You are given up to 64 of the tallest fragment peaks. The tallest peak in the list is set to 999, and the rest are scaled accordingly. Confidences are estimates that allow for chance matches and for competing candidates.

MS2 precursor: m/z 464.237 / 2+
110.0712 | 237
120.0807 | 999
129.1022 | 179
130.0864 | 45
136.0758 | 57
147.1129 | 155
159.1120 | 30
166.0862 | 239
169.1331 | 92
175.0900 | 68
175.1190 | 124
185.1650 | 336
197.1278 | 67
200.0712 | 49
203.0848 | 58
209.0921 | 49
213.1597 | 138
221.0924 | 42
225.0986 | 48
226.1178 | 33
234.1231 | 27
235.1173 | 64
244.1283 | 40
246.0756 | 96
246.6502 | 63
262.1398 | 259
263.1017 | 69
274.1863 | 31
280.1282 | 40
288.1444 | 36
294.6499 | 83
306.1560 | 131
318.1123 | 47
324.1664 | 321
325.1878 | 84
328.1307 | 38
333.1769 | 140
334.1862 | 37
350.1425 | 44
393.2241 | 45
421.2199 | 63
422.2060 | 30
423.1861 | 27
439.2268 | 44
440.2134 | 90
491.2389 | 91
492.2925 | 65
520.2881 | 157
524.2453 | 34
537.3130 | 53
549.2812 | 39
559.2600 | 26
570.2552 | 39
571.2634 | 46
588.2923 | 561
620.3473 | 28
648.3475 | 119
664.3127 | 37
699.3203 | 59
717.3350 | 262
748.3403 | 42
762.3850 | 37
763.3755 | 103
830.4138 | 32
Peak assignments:
  120.0807 imm F
  324.1664 b3
  166.0862 y1
  110.0712 imm H
  520.2881 b5
  306.1560 b3-H2O
  648.3475 b6
  325.1878 internal-PVQ
  263.1017 y2-NH3
  492.2925 a5
  421.2199 b4
  393.2241 a4
  439.2268 internal-PVQN
  280.1282 y2
  762.3850 b7
  334.1862 internal-HPV
  159.1120 a2
  620.3473 a6
Ranked matches:
- VSHPVQNF - fairly high, 95%
Mods: none; Monoisotopic mass: 926.4610 Da; Source protein: Type 1 phosphatidylinositol 4,5-bisphosphate 4-phosphatase (PIP4P1, Q86T03); Protein positions: 269-276; Taxon: Homo sapiens; Termini: one end was not made by the enzyme; Stretches of unproven order: V1-H3

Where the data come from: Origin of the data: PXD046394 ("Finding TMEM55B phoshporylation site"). The sample analysed here came from Homo sapiens. GFP-Trap immunoprecipitation from U2OS lysates, SDS-PAGE, and excision of gel bands. Proteins were reduced with TCEP, alkylated with chloroacetamide and digested with chymotrypsin. Analysed by nanoLC on an Orbitrap Fusion Lumos; phosphosites scored with Mascot/ptmRS. Sample details: strain: U2OS; material: cells; genotype: TMEM55B wild type-GFP expression (adenovirus); extract: GFP pull-down, gel band, chymotrypsin digest. Spectra were acquired by HCD fragmentation; the instrument was Orbitrap Fusion Lumos.